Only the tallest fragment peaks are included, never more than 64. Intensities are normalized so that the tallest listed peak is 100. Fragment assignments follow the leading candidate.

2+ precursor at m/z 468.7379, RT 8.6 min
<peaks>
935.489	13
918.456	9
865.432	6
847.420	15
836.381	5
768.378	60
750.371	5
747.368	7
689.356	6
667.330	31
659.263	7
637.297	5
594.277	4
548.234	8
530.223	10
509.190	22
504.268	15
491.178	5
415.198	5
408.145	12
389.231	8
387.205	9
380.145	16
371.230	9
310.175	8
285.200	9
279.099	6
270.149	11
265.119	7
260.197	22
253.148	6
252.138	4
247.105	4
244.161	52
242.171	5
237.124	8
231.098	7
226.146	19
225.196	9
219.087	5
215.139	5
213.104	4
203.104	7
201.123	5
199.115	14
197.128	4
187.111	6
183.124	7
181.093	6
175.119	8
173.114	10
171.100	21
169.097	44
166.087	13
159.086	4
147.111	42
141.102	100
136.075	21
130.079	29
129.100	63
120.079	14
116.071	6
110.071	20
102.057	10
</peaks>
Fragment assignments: 141.10 -> a_2 | 768.38 -> y_6 | 169.10 -> b_2 | 147.11 -> y_1 | 667.33 -> y_5 | 260.20 -> y_2 | 509.19 -> internal-TYDE | 136.08 -> immonium Y | 380.15 -> internal-TYD | 504.27 -> y_4 | 530.22 -> b_5-H2O | 371.23 -> y_3-H2O | 548.23 -> b_5 | 237.12 -> internal-TY-CO | 659.26 -> b_6-H2O | 265.12 -> internal-TY | 279.10 -> internal-YD | 750.37 -> y_6-H2O | 415.20 -> b_4-H2O
Candidate: (+26.02)-AATYDEIK
ID confidence: very weak
Precursor neutral mass: 935.461 Da

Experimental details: The proteins were cleaved with trypsin.